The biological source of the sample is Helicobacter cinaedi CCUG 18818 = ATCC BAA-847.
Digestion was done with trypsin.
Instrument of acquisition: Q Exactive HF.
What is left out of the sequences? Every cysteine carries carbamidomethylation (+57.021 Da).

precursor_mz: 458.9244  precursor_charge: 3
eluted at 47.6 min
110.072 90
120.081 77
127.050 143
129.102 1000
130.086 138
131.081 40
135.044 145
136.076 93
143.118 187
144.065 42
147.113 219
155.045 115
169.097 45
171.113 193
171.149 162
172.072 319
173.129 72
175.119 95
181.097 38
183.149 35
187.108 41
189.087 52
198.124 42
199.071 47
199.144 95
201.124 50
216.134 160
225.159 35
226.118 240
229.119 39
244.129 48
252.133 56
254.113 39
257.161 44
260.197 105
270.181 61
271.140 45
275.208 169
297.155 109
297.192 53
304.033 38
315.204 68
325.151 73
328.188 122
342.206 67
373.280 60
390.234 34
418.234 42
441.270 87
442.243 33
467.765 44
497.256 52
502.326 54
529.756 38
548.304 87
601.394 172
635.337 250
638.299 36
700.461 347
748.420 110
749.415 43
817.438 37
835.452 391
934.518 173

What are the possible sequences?
1. GNVAVVSLSSADKK	99%

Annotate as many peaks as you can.
y1+ at 147.113; y2+ at 275.208; y3+ at 390.234; y5+ at 548.304; y6+ at 635.337; y7+ at 748.420; y8+ at 835.452; y8++ at 418.234; y9+ at 934.518; y9++ at 467.765; b2+ at 172.072; b3+ at 271.140; y1-H2O+ at 129.102; y1-NH3+ at 130.086; y3-NH3++ at 187.108; y8-H2O+ at 817.438; b2-NH3+ at 155.045; b3-NH3+ at 254.113; b4-NH3+ at 325.151; int. VAV at 270.181
Likely co-fragmented peptide: SKVVELLK [z=2] - b2+ at 216.134; y2+ at 260.197; b3+ at 315.204; y3+ at 373.280; y4+ at 502.326; y5+ at 601.394; y6+ at 700.461